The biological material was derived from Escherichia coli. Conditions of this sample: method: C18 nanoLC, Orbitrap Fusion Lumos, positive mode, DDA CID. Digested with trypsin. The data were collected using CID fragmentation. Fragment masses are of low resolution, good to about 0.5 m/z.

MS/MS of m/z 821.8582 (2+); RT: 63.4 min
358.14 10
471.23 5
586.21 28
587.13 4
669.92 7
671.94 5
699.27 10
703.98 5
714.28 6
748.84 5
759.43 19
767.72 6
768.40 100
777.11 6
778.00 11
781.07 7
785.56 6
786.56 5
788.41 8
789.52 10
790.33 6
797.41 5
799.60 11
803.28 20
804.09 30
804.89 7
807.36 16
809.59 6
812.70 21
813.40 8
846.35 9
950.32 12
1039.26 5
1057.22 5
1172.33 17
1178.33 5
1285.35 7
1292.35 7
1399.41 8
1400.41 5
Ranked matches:
1) DM(+31.99)TC(+57.02)QEFIDLNPK | 0.85
2) something unlisted | 0.15
Modifications: dioxidation on M2 and carbamidomethylation on C4
Calculated mass: 1641.7015 Da
Cleavages seen: 6 of 12
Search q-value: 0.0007
Source protein: Acid stress chaperone HdeB (hdeB, P0AET2)
Position in protein: 36-48
Protein's organism: Escherichia coli
Order taken from the database: D1-E6, P12-K13
Interpreted peaks: 358.14 y3; 471.23 y4; 586.21 y5; 587.13 y5 isotope; 699.27 y6; 812.70 precursor-18^2+; 846.35 y7; 1039.26 b8-18; 1057.22 b8; 1172.33 b9; 1285.35 b10; 1399.41 b11; 1400.41 b11 isotope